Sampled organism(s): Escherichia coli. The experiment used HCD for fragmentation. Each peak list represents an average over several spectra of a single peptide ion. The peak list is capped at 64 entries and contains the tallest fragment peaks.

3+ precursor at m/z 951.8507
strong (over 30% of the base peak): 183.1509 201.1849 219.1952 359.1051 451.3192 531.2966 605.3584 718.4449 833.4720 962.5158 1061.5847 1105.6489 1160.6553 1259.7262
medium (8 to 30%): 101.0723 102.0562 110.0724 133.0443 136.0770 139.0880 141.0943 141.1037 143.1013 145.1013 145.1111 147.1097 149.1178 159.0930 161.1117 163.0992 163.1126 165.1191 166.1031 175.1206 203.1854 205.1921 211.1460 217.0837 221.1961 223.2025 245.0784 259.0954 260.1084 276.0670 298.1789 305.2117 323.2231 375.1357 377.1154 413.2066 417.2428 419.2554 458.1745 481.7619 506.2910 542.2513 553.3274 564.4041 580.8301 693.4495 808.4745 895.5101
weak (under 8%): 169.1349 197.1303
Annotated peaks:
- y1 +K[iTRAQ8plex], 451.3192
- y2 +I, 564.4041
- y3 +E, 693.4495
- y4 +D, 808.4745
- y5 +S, 895.5101
- y7 +PL, 1105.6489
- y7²⁺, 553.3274
- b1 +[iTRAQ8plex]-N, 419.2554
- b2 +S, 506.2910
- b3 +V, 605.3584
- b4 +I, 718.4449
- b5 +D, 833.4720
- b6 +E, 962.5158
- b7 +V, 1061.5847
- b8 +V, 1160.6553
- b9 +V, 1259.7262
- int IP-CO, 183.1509
- int IP, 211.1460
- int DT, 217.0837
- int DE, 245.0784
- int VC[Carbamidomethyl], 260.1084
- int C[Carbamidomethyl]D, 276.0670
- int PLS, 298.1789
- int C[Carbamidomethyl]DT-H2O, 359.1051
- int VC[Carbamidomethyl]D, 375.1357
- int C[Carbamidomethyl]DT, 377.1154
- int PLSD, 413.2066
- int PLSDE, 542.2513
- Imm-E, 102.0562
- Imm-C(cam), 133.0443
- tag ion, 305.2117
Top candidate: [iTRAQ8plex]-NSVIDEVVVC[Carbamidomethyl]DTIPLSDEIK[iTRAQ8plex] - very strong
Elemental formula: C110[13C]14H209N29[15N]2O42S | Calculated monoisotopic mass: 2852.5302 Da | Protein: Ribose-phosphate pyrophosphokinase (prs, P0A717) | Taxon: Escherichia coli | Residues the ladder does not order: C10-I13, P14-L15